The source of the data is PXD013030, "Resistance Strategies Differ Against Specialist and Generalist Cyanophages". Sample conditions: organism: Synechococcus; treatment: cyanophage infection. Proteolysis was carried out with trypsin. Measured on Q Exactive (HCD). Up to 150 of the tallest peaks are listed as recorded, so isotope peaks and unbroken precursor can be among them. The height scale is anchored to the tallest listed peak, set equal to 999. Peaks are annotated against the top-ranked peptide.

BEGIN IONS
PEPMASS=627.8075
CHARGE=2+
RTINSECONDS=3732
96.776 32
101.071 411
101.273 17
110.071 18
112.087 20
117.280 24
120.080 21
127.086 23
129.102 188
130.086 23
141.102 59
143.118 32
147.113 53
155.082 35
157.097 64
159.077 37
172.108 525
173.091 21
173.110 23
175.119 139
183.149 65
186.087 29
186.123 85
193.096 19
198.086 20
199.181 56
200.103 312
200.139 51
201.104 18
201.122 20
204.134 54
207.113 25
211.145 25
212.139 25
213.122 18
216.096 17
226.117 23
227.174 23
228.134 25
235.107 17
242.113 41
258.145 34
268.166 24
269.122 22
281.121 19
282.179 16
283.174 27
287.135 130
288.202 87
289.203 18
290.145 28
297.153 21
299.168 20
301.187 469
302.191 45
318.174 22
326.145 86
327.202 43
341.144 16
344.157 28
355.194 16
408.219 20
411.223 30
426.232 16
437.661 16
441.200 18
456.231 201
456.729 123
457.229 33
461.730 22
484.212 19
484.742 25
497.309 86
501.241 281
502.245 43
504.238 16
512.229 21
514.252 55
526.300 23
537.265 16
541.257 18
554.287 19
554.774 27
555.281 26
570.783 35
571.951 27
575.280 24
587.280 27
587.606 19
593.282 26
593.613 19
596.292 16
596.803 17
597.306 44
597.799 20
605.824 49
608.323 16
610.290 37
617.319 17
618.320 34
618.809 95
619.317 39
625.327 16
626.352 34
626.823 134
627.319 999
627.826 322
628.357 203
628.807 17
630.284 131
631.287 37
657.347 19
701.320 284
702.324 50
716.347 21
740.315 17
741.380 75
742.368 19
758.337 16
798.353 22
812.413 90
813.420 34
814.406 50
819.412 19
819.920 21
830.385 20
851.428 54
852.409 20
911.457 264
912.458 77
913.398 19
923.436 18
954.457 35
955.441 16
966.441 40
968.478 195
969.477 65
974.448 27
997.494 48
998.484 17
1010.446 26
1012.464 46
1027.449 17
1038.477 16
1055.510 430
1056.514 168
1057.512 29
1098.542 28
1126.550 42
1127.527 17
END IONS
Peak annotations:
175.12 y_1 +R
290.15 y_2 +D
501.24 y_4 +PN
630.28 y_5 +E
701.32 y_6 +A
814.41 y_7 +I
911.46 y_8 +P
456.23 y_8^2
968.48 y_9 +G
484.74 y_9^2
1055.51 y_10 +S
1126.55 y_11 +A
200.10 b_2 +(cam)-AA
287.14 b_3 +S
344.16 b_4 +G
554.29 b_6 +PI
625.33 b_7 +A
851.43 b_9 +EP
484.21 y_4-NH3
1038.48 y_10-NH3
554.77 y_11-H2O^2
269.12 b_3-H2O
326.15 b_4-H2O
101.07 a_1
172.11 a_2
526.30 a_6
127.09 int(GP-CO)
155.08 int(GP)
159.08 int(AS)
183.15 int(PI-CO)
198.09 int(ASG-H2O)
211.15 int(PI)
216.10 int(ASG)
242.11 int(SGP)
268.17 int(GPI)
282.18 int(PIA)
341.14 int(EPN)
411.22 int(PIAE)
112.09 Imm-R-NH3
173.11 a_2 isotope
201.10 b_2 isotope
456.73 y_8^2 isotope
457.23 y_8^2 2nd isotope
502.25 y_4 isotope
555.28 y_11-H2O^2 isotope
631.29 y_5 isotope
702.32 y_6 isotope
912.46 y_8 isotope
969.48 y_9 isotope
1056.51 y_10 isotope
1057.51 y_10 2nd isotope
Proposed sequence: (cam)-AASGPIAEPNDR
Posterior probability: 85%
Runners-up: something else, 15%
Calculated monoisotopic mass: 1253.6000 Da | Precursor error: +0.3 ppm | Cleavages seen: 11 of 11 | Residues the ladder does not order: none